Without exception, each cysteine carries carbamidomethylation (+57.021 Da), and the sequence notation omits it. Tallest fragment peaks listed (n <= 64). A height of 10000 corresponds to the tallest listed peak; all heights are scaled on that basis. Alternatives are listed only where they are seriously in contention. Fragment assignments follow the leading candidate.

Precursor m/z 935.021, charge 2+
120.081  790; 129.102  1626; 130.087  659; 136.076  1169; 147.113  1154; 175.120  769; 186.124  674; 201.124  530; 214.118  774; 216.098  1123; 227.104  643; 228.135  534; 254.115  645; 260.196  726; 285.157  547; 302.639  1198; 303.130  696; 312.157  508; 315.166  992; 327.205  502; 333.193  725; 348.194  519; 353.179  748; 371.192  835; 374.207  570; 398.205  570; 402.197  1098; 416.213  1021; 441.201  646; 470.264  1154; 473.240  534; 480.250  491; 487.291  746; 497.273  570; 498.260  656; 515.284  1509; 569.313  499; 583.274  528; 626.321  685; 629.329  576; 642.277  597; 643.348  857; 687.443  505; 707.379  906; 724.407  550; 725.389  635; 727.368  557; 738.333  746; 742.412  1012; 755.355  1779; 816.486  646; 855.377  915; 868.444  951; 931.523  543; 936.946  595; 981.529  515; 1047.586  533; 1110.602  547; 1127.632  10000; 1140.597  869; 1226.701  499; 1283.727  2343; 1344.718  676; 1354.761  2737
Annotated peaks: 1127.632 [y10+], 1354.761 [y13+], 1283.727 [y12+], 129.102 [y1-H2O+], 515.284 [b5+], 147.113 [y1+], 216.098 [TN internal], 402.197 [STNV internal], 416.213 [b4+], 742.412 [b8+], 315.166 [TNV internal], 643.348 [b7+], 214.118 [NV internal], 487.291 [a5+], 260.196 [y2+], 303.130 [STN internal], 626.321 [b7-NH3+], 186.124 [NV-CO internal], 130.087 [y1-NH3+], 498.260 [b5-NH3+], 441.201 [PVDE internal], 816.486 [y7+], 725.389 [b8-NH3+], 642.277 [PVDESN internal], 398.205 [b4-H2O+], 497.273 [b5-H2O+], 724.407 [b8-H2O+], 285.157 [NVA internal], 1110.602 [y10-NH3+], 931.523 [y8+], 228.135 [NL internal], 201.124 [b2+], 312.157 [PVD internal], 687.443 [y6+], 327.205 [VAGV internal], 1226.701 [y11+]
Proposed peptide: LSTNVAGVPVDESNLIIK, 0.99
Formula: C82H141N21O28
Intensity explained: 65%
Cleavages seen: 11 of 17
Protein: 4-(cytidine 5'-diphospho)-2-C-methyl-D-erythritol kinase (LOC100840505, I1HSJ9)
Taxon: Brachypodium distachyon
Stretches of unproven order: L1-S2, T3-N4, P9-V10, S13-I16

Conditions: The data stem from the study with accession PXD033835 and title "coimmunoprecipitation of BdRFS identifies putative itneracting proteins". The biological source of the sample is Brachypodium distachyon. Experimental condition: material: leaf; health: healthy; extract: co-immunoprecipitation eluate, in-gel trypsin digest. The digest was prepared with trypsin. Spectra were recorded on Q Exactive HF using HCD fragmentation.